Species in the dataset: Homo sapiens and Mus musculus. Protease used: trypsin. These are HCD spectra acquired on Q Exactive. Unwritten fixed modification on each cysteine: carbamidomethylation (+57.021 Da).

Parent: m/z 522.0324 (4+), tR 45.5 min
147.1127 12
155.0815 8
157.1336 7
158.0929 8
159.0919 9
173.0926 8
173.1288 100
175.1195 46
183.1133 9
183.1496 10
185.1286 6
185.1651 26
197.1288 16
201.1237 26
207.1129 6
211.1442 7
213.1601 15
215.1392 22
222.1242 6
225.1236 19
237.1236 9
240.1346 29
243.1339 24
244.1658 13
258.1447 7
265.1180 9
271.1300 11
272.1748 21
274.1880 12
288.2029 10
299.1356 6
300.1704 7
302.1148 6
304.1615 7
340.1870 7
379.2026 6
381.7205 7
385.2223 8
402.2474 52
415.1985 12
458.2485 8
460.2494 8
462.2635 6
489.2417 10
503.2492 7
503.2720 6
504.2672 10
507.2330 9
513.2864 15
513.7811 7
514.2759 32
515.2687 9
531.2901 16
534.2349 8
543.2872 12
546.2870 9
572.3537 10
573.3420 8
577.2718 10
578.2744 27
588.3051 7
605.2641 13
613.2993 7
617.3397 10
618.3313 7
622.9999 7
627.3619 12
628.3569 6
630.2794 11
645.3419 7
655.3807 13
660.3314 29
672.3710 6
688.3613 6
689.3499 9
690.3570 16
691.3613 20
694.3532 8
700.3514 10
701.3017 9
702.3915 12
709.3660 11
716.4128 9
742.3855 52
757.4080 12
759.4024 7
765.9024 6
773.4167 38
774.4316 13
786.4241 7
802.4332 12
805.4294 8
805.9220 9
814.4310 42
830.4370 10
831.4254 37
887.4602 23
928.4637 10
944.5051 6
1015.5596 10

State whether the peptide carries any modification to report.
No modifications to list.

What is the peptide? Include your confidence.
SLEKPLECIKGEEGIQVR (prob. 99%)

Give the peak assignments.
173.1288 -> a2 | 402.2474 -> y3 | 175.1195 -> y1 | 814.4310 -> y14++ | 201.1237 -> b2 | 887.4602 -> y8 | 274.1880 -> y2 | 543.2872 -> y14+++ | 709.3660 -> y12++ | 830.4370 -> y7 | 1015.5596 -> y9 | 572.3537 -> y5 | 700.3514 -> y12-H2O++ | 805.9220 -> y14-NH3++ | 183.1133 -> b2-H2O | 158.0929 -> y1-NH3 | 385.2223 -> y3-NH3 | 805.4294 -> y14-H2O++ | 613.2993 -> int(PLECI) | 340.1870 -> int(PLE) | 765.9024 -> y13++

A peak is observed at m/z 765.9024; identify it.
The m/z 765.9024 peak is y13++, meaning the last 13 residues (LECIKGEEGIQVR), charge 2+.

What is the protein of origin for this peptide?
Thrombospondin type-1 domain-containing protein 7A (THSD7A, Q9UPZ6, Homo sapiens), residues 139 to 156.

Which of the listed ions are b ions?
b2.